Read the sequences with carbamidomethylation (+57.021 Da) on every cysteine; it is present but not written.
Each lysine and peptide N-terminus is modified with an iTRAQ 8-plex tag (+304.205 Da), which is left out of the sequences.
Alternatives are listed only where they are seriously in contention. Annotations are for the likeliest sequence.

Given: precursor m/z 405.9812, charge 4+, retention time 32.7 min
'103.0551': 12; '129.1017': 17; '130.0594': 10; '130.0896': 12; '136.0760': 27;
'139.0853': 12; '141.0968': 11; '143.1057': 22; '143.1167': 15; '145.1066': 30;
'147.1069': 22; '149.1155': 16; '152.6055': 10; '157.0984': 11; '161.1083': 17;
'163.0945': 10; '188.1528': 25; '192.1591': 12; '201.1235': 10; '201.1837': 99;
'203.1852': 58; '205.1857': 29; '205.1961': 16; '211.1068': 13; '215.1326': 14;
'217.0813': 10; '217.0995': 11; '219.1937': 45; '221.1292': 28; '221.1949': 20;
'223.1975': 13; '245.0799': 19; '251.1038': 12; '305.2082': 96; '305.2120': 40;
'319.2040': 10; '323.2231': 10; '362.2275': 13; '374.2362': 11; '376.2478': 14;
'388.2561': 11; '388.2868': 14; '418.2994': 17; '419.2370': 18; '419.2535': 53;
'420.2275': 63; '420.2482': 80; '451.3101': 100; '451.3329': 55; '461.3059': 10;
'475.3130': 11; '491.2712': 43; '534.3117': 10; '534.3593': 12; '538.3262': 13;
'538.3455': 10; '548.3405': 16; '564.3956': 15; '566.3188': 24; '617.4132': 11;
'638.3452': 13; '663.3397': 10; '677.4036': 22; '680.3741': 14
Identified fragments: {"451.3101": "y1 +K", "564.3956": "y2 +L", "419.2535": "b1 +N", "566.3188": "b2 +F", "680.3741": "b3 +N", "663.3397": "b3-NH3", "538.3262": "a2", "305.2082": "intact tag"}
Top hit: NFNETFLK
Certainty: 0.95
Mods: only the fixed ones; Calculated monoisotopic mass: 1619.9133 Da; Error: -10.8 ppm; Share of listed intensity explained: 21%; Cleavages seen: 5 of 7; From protein: N-alpha-acetyltransferase 15, NatA auxiliary subunit (NAA15, A0ABI7VRR0); Location: 750-757; Taxon: Felis catus; Residues the ladder does not order: E4-F6

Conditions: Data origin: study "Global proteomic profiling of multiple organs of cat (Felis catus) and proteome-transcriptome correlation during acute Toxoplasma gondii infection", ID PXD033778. The sample under study is from Felis catus. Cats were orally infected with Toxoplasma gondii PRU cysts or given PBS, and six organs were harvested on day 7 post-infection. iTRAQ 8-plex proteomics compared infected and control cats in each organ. Sample conditions: time: 7 days post-infection. Enzyme: trypsin. Instrument for these spectra: TripleTOF 5600.